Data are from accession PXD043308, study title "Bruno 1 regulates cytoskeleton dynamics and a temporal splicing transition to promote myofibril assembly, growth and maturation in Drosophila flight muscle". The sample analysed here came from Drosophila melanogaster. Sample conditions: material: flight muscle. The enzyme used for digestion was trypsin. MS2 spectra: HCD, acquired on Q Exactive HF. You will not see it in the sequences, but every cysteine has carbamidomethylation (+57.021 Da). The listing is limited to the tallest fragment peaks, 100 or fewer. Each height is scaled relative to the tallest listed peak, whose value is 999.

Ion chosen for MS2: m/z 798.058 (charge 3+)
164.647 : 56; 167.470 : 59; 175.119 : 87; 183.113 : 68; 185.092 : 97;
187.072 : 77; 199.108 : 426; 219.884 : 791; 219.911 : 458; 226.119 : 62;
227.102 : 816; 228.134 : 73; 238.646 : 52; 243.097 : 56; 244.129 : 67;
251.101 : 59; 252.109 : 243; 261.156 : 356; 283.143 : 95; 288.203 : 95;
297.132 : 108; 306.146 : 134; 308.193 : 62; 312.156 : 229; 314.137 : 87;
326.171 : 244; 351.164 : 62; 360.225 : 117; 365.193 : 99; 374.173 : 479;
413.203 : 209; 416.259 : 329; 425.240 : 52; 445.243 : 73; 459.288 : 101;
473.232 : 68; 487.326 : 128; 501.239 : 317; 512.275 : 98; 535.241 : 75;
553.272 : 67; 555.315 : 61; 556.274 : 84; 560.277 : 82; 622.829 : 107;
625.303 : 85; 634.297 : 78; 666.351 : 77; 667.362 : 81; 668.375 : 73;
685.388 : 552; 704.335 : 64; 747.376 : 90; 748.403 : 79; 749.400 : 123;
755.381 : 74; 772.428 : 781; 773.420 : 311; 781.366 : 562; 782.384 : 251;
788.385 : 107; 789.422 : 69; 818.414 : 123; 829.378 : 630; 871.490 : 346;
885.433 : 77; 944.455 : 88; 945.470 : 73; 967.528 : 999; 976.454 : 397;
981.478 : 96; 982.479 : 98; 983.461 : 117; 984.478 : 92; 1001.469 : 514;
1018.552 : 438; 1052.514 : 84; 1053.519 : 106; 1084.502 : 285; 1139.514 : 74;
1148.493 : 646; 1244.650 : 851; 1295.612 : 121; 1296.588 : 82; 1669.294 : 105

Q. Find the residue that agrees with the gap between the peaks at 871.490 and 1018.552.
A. gap=147.062; residue=phenylalanine (F); residue mass=147.068

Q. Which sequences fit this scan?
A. HNLSTLDYGM[+15.9949]PEFVSPEVVNK, high, 99%

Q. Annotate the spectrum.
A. y11 1244.650, y7 772.428, b10 1148.493, y6 685.388, b9 1001.469, internal PEF 374.173, y9 1018.552, y2 261.156, y8 871.490, b9^2+ 501.239, b10-CH4SO 1084.502, internal PEV 326.171, b2 252.109, internal VSPE 413.203, b9-H2O 983.461, y3 360.225, y11^2+ 622.829, y4 459.288, b3 365.193, b8 944.455, internal SPE 314.137, b6 666.351, b5 553.272, y2-NH3 244.129, internal PEVV 425.240

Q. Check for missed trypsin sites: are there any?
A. No site was missed.